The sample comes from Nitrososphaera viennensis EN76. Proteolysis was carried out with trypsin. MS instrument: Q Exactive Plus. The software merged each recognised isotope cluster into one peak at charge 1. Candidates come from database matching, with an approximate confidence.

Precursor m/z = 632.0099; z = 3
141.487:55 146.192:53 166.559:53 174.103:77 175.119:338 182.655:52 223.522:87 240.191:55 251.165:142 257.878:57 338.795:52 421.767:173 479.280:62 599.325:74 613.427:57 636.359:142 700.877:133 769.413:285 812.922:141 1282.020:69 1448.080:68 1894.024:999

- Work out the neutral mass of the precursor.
  That works out to 1893.008 Da: (m/z − 1.00728) × 3.

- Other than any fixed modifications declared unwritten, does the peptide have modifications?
  No modifications to list.

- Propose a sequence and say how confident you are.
  LGVSHEKADDLIDVARR (confidence 0.99)

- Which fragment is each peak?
  175.119: y1, 251.165: y4(2+), 421.767: y7(2+), 479.280: y8(2+), 599.325: y5-NH3, 636.359: y11(2+), 700.877: y12(2+), 769.413: y13(2+), 812.922: y14(2+), 1894.024: precursor